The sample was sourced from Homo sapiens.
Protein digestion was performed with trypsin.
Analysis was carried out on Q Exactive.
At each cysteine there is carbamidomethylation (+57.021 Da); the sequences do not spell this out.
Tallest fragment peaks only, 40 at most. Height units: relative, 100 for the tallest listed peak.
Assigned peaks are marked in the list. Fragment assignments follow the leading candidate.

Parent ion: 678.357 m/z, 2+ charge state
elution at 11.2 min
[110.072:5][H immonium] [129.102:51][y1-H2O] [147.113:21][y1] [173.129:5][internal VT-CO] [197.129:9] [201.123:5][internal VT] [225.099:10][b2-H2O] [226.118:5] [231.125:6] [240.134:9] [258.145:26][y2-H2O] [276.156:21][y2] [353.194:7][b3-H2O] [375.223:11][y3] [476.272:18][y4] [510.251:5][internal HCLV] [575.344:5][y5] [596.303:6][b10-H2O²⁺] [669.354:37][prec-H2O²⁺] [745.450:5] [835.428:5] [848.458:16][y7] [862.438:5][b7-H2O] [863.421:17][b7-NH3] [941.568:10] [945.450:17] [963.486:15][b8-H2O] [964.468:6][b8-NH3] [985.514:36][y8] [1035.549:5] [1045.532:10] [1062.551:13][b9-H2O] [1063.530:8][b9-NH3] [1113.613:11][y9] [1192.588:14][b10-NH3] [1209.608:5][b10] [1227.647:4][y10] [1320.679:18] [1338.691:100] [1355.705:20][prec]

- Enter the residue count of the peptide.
  11 residues in total.

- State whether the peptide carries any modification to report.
  The answer is no.

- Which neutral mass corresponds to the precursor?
  From (m/z − 1.00728) × 2 we get 1354.699 Da.

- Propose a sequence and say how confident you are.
  1. QNKHCLVTVEK (almost certain)